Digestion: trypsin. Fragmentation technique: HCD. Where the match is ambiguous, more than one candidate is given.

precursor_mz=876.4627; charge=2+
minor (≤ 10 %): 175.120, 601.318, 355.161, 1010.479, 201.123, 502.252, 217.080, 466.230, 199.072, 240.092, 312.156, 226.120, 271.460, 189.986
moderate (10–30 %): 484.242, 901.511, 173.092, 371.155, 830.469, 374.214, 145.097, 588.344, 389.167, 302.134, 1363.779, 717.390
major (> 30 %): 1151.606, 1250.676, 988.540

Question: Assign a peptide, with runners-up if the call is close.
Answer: TAESIVYSALETLAQR
Confidence: 99%
Other contenders: none close

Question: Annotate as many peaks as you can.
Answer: 1151.606 [y10]; 1250.676 [y11]; 988.540 [y9]; 484.242 [b5-H2O]; 901.511 [y8]; 173.092 [b2]; 371.155 [b4-H2O]; 830.469 [y7]; 374.214 [y3]; 145.097 [a2]; 588.344 [y5]; 389.167 [b4]; 302.134 [b3]; 717.390 [y6]; 175.120 [y1]; 601.318 [b6]; 201.123 [internal-SI]; 502.252 [b5]; 217.080 [internal-ES]; 199.072 [internal-ES-H2O]

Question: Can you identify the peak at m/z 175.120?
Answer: Identity of m/z 175.120: y1 - the last residue (R), charge 1+.

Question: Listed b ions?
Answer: b2, b3, b4, b5 and b6.

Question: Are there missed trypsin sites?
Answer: No site was missed.

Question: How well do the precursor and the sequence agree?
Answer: Referenced to the computed m/z of 876.4623, the error is +0.4 ppm.